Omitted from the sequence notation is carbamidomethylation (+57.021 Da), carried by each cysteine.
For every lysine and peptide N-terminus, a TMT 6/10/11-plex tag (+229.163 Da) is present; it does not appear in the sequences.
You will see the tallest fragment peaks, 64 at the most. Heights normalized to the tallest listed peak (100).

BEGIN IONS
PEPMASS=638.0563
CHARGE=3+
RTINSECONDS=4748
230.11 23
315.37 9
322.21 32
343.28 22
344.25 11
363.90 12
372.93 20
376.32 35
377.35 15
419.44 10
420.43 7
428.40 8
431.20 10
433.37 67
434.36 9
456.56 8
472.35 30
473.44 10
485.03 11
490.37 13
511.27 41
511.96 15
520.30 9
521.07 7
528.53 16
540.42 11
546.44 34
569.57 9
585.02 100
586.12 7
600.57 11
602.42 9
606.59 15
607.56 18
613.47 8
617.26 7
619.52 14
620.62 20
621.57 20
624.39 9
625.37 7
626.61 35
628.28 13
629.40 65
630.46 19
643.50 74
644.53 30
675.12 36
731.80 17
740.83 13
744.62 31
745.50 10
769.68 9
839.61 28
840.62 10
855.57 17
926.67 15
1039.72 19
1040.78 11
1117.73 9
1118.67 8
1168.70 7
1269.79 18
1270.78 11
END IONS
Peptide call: SAQLPISLETPIGK
Estimated probability: 0.99
Monoisotopic mass: 1911.1447 Da | Precursor error: +1.3 ppm | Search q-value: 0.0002 | Neutral mass: 1911.147 Da | Residues whose order the peaks leave open: S1-L4, P5-I6
Matched peaks:
ion	m/z
y1	376.32
y2	433.37
y3	546.44
y4	643.50
y4²⁺	322.21
y5	744.62
y5²⁺	372.93
b4	629.40
b6	839.61
b7	926.67
b8	1039.72
b8²⁺	520.30
b9	1168.70
b9²⁺	585.02
b10	1269.79
b12²⁺	740.83
y6-H2O	855.57
y6-H2O²⁺	428.40
y7-H2O²⁺	485.03
b8-H2O²⁺	511.27
b10-H2O²⁺	626.61
b11-H2O²⁺	675.12
y8-H2O²⁺ or y3-H2O	528.53
y2 M+1	434.36
b4 M+1	630.46
y4 M+1	644.53
y5 M+1	745.50
b6 M+1	840.62
b8 M+1	1040.78
b10 M+1	1270.78

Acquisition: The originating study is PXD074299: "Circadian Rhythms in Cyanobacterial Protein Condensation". Sample from Synechococcus elongatus PCC 7942 = FACHB-805. Pellet and supernatant proteins chloroform-methanol extracted, trypsin digested, TMT labelled and fractionated; nano C18 Reprosil column, 180 min ACN gradient, Orbitrap Fusion Lumos DDA top20 HCD. Sample details: strain: PCC 7942; time: dusk; extract: insoluble pellet fraction. The protease here was trypsin. Mass spectrometer Orbitrap Fusion Lumos, fragmentation CID. Fragment m/z values are accurate only to about 0.5.